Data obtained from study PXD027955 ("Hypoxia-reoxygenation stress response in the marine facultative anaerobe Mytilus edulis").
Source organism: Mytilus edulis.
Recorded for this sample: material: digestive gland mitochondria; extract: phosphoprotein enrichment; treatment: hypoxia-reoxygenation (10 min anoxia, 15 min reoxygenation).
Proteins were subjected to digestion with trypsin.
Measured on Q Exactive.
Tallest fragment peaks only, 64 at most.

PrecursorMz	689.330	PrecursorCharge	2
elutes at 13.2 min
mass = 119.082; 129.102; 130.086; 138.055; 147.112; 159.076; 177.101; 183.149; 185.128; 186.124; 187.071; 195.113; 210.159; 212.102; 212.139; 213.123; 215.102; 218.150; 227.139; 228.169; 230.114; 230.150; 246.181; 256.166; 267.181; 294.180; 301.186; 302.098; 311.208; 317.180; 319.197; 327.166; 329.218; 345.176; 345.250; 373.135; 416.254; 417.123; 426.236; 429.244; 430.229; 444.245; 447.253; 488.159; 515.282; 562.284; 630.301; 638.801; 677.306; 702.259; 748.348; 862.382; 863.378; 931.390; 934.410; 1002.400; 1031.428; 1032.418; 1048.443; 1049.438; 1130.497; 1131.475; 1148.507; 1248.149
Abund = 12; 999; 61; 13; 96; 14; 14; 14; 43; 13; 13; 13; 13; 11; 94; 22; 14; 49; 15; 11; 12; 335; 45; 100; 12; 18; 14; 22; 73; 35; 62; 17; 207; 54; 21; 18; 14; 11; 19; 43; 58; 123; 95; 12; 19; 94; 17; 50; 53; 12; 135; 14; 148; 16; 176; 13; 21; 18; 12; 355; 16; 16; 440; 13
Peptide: TKVDADAN(deam)DQTAK, probability 0.99
Modifications: deamidation on N8
Chemical formula: C55H92N16O25
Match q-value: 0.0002
Protein's organism: Mytilus edulis
Observed mass: 1376.645 Da
Stretches of unproven order: none
Peak identities: 129.102 -> y1-H2O, 130.086 -> y1-NH3, 147.112 -> y1, 159.076 -> internal DA-CO, 187.071 -> internal DA, 212.102 -> internal QT-H2O, 212.139 -> b2-H2O, 213.123 -> b2-NH3, 215.102 -> internal VD, 218.150 -> y2, 228.169 -> internal KV, 230.114 -> internal QT, 230.150 -> b2, 301.186 -> y3-H2O, 302.098 -> internal DAD, 311.208 -> b3-H2O, 319.197 -> y3, 329.218 -> b3, 373.135 -> internal DADA, 417.123 -> internal DAN(deam)D, 426.236 -> b4-H2O, 429.244 -> y4-H2O, 430.229 -> y4-NH3, 444.245 -> b4, 447.253 -> y4, 515.282 -> b5, 562.284 -> y5, 630.301 -> b6, 638.801 -> y12^2, 677.306 -> y6, 748.348 -> y7, 863.378 -> y8, 931.390 -> b9, 934.410 -> y9, 1031.428 -> y10-H2O, 1032.418 -> y10-NH3, 1049.438 -> y10, 1130.497 -> y11-H2O, 1131.475 -> y11-NH3, 1148.507 -> y11